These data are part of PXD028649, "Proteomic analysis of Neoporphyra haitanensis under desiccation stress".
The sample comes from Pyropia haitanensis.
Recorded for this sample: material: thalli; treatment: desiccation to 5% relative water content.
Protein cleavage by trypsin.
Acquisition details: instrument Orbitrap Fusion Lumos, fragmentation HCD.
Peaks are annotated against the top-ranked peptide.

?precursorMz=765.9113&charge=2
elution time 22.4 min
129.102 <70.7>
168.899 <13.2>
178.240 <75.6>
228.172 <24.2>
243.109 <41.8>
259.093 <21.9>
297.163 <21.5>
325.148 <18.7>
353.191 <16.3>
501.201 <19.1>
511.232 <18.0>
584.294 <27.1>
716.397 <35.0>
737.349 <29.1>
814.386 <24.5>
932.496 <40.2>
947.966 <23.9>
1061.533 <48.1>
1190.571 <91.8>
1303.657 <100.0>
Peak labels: y10 (1061.533) | y11 +E (1190.571) | y12 +L (1303.657) | b2 +VK (228.172) | int EE (259.093)
Best hit: VKLEEETLSNVGGR
Est. probability: 0.90
Mods: none
Intensity explained: 38%
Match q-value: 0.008
From protein: Uncharacterized protein (I4F81_008824, A0ACC3C8N0)
Position in protein: 117-130
Measured neutral mass: 1529.808 Da